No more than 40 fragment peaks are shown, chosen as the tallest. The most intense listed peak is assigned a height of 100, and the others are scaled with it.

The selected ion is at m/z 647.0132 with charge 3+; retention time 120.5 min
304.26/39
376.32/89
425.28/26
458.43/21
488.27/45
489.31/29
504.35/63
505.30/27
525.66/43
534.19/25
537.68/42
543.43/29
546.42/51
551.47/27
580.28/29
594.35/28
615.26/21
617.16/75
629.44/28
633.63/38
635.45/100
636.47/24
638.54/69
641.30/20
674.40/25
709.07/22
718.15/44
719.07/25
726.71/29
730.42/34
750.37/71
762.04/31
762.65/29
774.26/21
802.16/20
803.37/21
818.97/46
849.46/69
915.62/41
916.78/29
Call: (+229.16)-ELAMQIDQ(+0.98)EFQK(+229.16)
Estimated confidence: low
Other candidates: (+229.16)-ELAMQ(+0.98)IDQEFQK(+229.16) [very low]; (+229.16)-ELAMQIDQEFQ(+0.98)K(+229.16) [very low]
Protein match: RNA helicase (PAPYR_3459, A0ABQ8UQV3); Location: 249-260
Assignments, taking the likeliest candidate:
376.32 → y1
458.43 → b6^2+
504.35 → y2
505.30 → y2 M+1
543.43 → b3
580.28 → b8^2+
633.63 → y8^2+
641.30 → precursor-18^3+
674.40 → b4
915.62 → b6
916.78 → b6 M+1

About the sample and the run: Species sampled: Paratrimastix pyriformis. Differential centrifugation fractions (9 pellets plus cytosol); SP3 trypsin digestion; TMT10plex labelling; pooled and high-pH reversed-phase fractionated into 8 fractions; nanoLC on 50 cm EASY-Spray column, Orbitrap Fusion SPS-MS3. The proteins underwent trypsin digestion. Fragmentation was carried out by CID, with Orbitrap Fusion as the instrument. MS2 resolution: low (0.5 m/z tolerance).